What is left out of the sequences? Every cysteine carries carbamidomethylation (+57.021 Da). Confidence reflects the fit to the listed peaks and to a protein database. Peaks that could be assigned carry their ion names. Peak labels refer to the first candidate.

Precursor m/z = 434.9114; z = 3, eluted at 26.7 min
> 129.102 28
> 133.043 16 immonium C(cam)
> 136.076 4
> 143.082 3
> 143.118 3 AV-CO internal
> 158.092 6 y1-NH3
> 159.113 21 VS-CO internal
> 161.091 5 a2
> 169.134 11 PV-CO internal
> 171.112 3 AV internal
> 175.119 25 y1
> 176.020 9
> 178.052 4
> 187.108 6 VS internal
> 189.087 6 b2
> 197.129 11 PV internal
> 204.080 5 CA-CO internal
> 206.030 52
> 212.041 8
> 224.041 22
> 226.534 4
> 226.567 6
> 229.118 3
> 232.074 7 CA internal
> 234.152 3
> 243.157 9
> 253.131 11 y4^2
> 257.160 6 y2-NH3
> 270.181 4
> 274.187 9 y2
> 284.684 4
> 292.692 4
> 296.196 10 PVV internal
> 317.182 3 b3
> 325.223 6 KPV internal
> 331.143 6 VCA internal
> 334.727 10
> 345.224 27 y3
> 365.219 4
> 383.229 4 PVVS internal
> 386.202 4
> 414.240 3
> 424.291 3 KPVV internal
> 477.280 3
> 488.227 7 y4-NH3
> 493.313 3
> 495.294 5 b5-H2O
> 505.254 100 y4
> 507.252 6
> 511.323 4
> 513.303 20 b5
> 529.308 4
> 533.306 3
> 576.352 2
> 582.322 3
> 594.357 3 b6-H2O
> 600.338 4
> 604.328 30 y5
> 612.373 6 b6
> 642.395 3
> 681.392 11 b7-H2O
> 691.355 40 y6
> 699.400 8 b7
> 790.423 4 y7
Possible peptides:
1) STKPVVSVCAVR [0.99]
Modifications: only the fixed ones | Formula: C55H99N17O17S | Bonds covered: 9 of 11 | From protein: GTPase (Ferpe_0985, H9UC52) | Position in protein: 120-131 | Taxon: Fervidobacterium pennivorans | Termini: one end was not made by the enzyme

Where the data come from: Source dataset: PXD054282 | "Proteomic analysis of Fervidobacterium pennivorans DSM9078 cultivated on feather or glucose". Organism(s): Fervidobacterium pennivorans DSM 9078. Sample details: strain: DSM 9078; genome: CP003260. Peptides were generated by digestion with trypsin. Instrument = Orbitrap Exploris 480.